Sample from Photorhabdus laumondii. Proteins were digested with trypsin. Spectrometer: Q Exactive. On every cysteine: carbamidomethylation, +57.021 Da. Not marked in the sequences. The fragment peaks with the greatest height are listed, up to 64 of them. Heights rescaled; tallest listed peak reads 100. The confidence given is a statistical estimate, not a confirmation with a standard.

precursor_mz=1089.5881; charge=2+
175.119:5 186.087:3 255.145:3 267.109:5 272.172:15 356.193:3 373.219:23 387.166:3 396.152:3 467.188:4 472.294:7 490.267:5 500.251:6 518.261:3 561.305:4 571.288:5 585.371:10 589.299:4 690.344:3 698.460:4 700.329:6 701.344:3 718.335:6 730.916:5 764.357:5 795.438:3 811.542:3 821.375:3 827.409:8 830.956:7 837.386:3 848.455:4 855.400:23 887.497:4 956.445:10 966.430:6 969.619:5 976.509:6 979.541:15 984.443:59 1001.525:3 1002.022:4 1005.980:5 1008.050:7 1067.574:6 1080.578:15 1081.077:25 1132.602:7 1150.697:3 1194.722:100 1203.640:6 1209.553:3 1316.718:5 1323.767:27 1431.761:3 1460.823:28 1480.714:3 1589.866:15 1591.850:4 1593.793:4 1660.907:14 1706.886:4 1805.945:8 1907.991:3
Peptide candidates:
  YGPSLAEHEPQGTLLLVTPR	secure, 99%
Modifications: none
Elemental formula: C98H156N26O30
Monoisotopic mass: 2177.1481 Da
Explained intensity: 88%
Bond coverage: 16 of 19
Taxon: Photorhabdus laumondii
Annotation:
* 175.119 = y1
* 186.087 = QG internal
* 255.145 = y2-NH3
* 267.109 = EH internal
* 272.172 = y2
* 356.193 = y3-NH3
* 373.219 = y3
* 387.166 = b4-H2O
* 396.152 = EHE internal
* 467.188 = AEHE internal
* 490.267 = a5
* 500.251 = b5-H2O
* 518.261 = b5
* 561.305 = a6
* 571.288 = b6-H2O
* 585.371 = y5
* 589.299 = b6
* 690.344 = a7
* 698.460 = y6
* 700.329 = b7-H2O
* 701.344 = b7-H2O M+1
* 718.335 = b7
* 730.916 = y13++
* 795.438 = y14++
* 811.542 = y7
* 827.409 = a8
* 830.956 = y15++
* 837.386 = b8-H2O
* 855.400 = b8
* 887.497 = y16++
* 956.445 = a9
* 966.430 = b9-H2O
* 969.619 = y9
* 979.541 = y18++
* 984.443 = b9
* 1008.050 = y19++
* 1080.578 = parent-H2O++
* 1081.077 = parent-NH3++
* 1194.722 = y11
* 1209.553 = b11
* 1323.767 = y12
* 1460.823 = y13
* 1480.714 = b14
* 1589.866 = y14
* 1593.793 = b15
* 1660.907 = y15
* 1706.886 = b16
* 1805.945 = b17